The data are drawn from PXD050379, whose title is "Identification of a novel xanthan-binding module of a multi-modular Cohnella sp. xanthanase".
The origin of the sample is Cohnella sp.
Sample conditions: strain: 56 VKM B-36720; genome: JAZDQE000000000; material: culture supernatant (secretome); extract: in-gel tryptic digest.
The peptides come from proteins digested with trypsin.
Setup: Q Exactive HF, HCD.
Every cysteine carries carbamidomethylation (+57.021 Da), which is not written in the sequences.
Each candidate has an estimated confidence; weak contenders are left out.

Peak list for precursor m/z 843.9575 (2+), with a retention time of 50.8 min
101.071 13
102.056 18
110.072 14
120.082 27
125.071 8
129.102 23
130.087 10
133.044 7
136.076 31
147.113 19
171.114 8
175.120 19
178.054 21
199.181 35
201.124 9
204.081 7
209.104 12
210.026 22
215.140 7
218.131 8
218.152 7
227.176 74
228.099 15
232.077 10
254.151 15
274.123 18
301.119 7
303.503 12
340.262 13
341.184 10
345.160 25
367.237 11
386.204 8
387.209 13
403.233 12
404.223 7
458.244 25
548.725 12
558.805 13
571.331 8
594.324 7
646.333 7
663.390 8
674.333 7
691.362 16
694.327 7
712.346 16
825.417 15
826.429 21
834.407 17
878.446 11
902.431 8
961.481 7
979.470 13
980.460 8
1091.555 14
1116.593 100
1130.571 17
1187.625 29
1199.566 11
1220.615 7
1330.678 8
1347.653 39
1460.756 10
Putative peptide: ILICAPTNITSVEQK
Assignment confidence: 90%
Theoretical neutral mass: 1685.9022 Da
Precursor neutral mass: 1685.900 Da
Residues whose order the peaks leave open: P6-I9, T10-Q14
Assigned peaks:
1116.593	y10
227.176	b2
1347.653	y12
199.181	a2
1187.625	y11
345.160	internal-ICA
458.244	internal-LICA
129.102	y1-H2O
147.113	y1
102.056	imm E
691.362	y6
101.071	imm Q
558.805	y10++
387.209	internal-LIC
340.262	b3
1460.756	y13
130.087	y1-NH3
571.331	b5
386.204	y3-H2O
674.333	y12++
133.044	imm C(cam)
594.324	y11++